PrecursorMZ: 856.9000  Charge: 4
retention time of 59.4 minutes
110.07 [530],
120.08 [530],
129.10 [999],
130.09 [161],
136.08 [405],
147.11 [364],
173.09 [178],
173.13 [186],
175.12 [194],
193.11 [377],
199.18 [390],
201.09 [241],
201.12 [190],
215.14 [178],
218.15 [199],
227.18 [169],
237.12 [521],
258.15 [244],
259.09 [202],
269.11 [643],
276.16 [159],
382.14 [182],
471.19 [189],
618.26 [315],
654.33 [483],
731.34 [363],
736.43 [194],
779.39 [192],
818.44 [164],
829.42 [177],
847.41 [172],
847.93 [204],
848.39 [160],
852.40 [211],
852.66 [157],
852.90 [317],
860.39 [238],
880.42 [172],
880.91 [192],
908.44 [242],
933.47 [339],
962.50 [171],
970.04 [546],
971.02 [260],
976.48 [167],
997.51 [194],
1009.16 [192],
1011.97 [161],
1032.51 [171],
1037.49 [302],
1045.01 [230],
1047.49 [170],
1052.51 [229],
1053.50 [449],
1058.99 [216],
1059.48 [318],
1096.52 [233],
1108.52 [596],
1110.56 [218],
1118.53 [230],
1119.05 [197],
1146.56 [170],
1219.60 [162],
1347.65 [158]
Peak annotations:
147.11  y1
276.16  y2
779.39  y6
908.44  y7
1037.49  y8
1108.52  y9
654.33  y11^2
1118.53  y19^2
1052.51  y27^3
269.11  b2
471.19  b4
618.26  b5
731.34  b6
860.39  b7
1058.99  b18^2
129.10  y1-18
130.09  y1-17
258.15  y2-18
1219.60  y10-17
382.14  b3-18
852.40  precursor-17^4
110.07  H immonium
120.08  F immonium
852.66  precursor-17^4+i
Best match: HMMAFIEQEANEKAEEIDAKAEEEFNIEK with an M+1 precursor
Reliability: possible, 55%
Alternatives: HMMAFIEQEAN[+0.9840]EKAEEIDAKAEEEFNIEK (unlikely, 25%); HMMAFIEQ[+0.9840]EANEKAEEIDAKAEEEFNIEK (unlikely, 10%)

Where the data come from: Taxon: Homo sapiens. Proteins were cut into peptides with trypsin. Fragment ions were generated by HCD.